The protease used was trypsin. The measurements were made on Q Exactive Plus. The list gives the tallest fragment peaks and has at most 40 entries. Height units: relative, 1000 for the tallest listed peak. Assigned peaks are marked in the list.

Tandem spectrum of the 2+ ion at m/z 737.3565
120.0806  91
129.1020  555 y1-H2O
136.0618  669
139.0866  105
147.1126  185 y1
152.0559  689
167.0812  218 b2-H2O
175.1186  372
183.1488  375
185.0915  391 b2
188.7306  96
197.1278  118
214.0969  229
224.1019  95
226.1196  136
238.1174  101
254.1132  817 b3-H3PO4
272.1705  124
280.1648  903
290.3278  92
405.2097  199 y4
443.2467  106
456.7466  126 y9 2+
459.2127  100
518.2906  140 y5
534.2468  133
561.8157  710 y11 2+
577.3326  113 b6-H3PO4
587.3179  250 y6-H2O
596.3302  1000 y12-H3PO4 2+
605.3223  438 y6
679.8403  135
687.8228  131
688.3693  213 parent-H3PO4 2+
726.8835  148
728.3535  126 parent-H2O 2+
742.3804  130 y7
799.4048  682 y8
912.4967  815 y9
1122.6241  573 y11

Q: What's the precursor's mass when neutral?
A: The value is 1472.698 Da, the product of (m/z − 1.00728) and 2.

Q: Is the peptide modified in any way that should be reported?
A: Yes. On the peptide: phosphorylation on S3.

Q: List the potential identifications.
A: SPS[Phospho]PLLGHSLGNSK
ID confidence: 98%

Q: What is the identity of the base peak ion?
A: Identity of m/z 596.3302: y12-H3PO4 2+ - the last 12 residues (SPLLGHSLGNSK), charge 2+ after loss of phosphoric acid.

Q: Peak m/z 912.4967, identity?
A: The signal at m/z 912.4967 is annotated y9: the last 9 residues (LGHSLGNSK), charge 1+.